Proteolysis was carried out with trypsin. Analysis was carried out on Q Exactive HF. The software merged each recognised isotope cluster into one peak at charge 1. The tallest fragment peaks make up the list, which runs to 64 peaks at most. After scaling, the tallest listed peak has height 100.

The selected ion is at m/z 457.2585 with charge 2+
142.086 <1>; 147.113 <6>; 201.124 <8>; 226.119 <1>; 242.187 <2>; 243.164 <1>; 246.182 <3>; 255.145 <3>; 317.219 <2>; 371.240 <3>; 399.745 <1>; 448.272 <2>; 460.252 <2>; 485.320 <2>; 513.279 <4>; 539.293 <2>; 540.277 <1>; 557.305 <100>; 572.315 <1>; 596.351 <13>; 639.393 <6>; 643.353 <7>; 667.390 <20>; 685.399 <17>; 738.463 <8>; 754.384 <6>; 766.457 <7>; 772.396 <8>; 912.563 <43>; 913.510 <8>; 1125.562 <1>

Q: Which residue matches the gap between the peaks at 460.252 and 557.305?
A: It works out to 97.053, which fits proline (P) (residue mass 97.053).

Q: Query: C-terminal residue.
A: The residue is arginine (R).

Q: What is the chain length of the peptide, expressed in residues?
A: Number of residues: 8.

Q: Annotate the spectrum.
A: [(460.252, "y4"), (557.305, "y5"), (685.399, "y6"), (399.745, "y7++"), (255.145, "y2-NH3"), (539.293, "y5-H2O"), (540.277, "y5-NH3"), (667.390, "y6-H2O"), (201.124, "a2"), (913.510, "precursor"), (242.187, "internal LK")]

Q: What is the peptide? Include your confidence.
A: DLKPSTPR (99%)